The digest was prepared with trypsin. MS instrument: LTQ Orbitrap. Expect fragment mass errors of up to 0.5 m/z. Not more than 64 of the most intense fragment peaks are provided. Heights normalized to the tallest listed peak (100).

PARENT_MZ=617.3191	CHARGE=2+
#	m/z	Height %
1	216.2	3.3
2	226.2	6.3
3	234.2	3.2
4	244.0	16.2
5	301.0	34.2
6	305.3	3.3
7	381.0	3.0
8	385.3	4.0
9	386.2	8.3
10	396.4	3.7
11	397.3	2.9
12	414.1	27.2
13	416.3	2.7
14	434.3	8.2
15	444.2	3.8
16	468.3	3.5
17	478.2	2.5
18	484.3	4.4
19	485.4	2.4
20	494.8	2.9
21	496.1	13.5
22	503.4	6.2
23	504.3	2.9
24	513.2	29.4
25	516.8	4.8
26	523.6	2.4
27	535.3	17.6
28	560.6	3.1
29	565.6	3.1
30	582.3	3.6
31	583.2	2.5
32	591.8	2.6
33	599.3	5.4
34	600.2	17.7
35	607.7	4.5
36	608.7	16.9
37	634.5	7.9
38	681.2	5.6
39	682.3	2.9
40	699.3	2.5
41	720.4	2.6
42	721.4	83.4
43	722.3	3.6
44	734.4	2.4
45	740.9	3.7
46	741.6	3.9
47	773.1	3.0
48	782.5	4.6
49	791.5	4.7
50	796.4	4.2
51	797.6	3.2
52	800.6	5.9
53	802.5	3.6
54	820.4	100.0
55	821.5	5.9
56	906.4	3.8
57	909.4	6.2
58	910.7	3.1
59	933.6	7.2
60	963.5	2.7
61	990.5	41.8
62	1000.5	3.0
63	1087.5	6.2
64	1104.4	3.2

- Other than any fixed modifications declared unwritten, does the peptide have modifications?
  No modification to report.

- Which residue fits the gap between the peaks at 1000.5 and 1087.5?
  That is a gap of 87.0, so it matches serine (S) (residue mass 87.0).

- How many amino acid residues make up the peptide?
  Peptide length = 12 residues.

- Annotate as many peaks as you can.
  m/z 234.2: y2 +SK
m/z 305.3: y3 +A
m/z 434.3: y4 +E
m/z 535.3: y5 +T
m/z 721.4: y7 +SV
m/z 820.4: y8 +V
m/z 933.6: y9 +L
m/z 990.5: y10 +G
m/z 244.0: b2 +NE
m/z 301.0: b3 +G
m/z 414.1: b4 +L
m/z 513.2: b5 +V
m/z 600.2: b6 +S
m/z 699.3: b7 +V
m/z 800.6: b8 +T
m/z 1000.5: b10 +EA
m/z 1087.5: b11 +S
m/z 226.2: b2-H2O
m/z 496.1: b5-NH3
m/z 582.3: b6-H2O
m/z 782.5: b8-H2O
m/z 386.2: a4
m/z 722.3: y7 13C
m/z 821.5: y8 13C

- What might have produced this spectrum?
  NEGLVSVTEASK (very strong, 99%)

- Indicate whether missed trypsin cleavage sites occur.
  No missed sites.